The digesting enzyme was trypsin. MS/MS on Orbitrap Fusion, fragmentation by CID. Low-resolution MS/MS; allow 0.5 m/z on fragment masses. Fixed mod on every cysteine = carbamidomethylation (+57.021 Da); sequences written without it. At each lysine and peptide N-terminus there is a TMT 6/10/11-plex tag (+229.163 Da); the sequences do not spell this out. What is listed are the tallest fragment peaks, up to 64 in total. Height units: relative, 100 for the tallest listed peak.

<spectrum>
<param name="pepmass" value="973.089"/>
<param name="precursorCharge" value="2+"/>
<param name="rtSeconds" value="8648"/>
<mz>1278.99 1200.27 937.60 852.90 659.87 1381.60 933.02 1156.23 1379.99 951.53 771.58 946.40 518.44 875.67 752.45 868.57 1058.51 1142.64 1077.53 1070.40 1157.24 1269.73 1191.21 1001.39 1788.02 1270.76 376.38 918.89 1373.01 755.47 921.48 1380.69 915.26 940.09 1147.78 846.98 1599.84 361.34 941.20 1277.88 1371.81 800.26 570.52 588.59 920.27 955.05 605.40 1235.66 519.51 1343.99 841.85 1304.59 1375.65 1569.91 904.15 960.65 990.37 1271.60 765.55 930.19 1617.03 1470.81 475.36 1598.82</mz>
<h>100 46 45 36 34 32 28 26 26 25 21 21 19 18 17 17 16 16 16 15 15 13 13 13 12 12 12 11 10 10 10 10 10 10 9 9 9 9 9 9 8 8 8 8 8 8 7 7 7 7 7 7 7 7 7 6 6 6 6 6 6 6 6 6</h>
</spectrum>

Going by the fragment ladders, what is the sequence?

From precursor m/z 973.089 and charge 2+, the neutral mass comes to 1944.163 Da.

With water plus a proton (19.018) as the starting point, the y ladder from the C-terminus reads:
y1 376.38: +357.36 = K(+229.16)
y2 475.36: +98.98 = V
y3 588.59: +113.23 = L/I
y(n) 875.67: +287.08 = a mass that would fit M + R, or T + W
y(n) 990.37: +114.70 = D
y(n) 1077.53: +87.16 = S
y(n) 1304.59: +227.06 = a mass that would fit A + R, or L/I + N, or Q + V
y(n) 1375.65: +71.06 = A
y(n) 1617.03: +241.38 = a mass that would fit L/I + Q
The gap from the last y ion to the whole peptide (MH+) is 328.14, which corresponds to V with the terminal +229.16

The b ladder begins at 1.007 (a proton) and is read from the N-terminus:
b(n) 755.47: +754.46 = an open gap
b(n) 868.57: +113.10 = L/I
b(n) 1070.40: +201.83 = a mass that would fit A + M, or D + S, or T + T
b(n) 1470.81: +400.41 = an open gap
b(n) 1569.91: +99.10 = V
Gap from the last b ion to MH+ - H2O: 357.25 = K(+229.16)

Joining the ladders at b 755.47 and y 1304.59: 113.88 = N

Result: V<gap 241.38>ANLSD<gap 287.08>LVK, incomplete where a mass is shown. Each L may be isoleucine.

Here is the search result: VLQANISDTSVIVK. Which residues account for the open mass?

Gap 241.38 -> LQ (241.143)
Gap 287.08 -> TSV (287.148)
Calculated mass 1944.166 Da; observed 1944.163 Da.

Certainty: 99%
Fragment matches: 937.60 b7-H2O+, 875.67 y6+, 752.45 y12++, 868.57 b6+, 1077.53 y8+, 1070.40 b8+, 376.38 y1+, 755.47 b5+, 1599.84 y13-NH3+, 570.52 b3+ or y3-H2O+, 588.59 y3+, 1304.59 y10+, 1375.65 y11+, 1569.91 b13+, 990.37 y7+, 1617.03 y13+, 1470.81 b12+, 475.36 y2+, 1598.82 y13-H2O+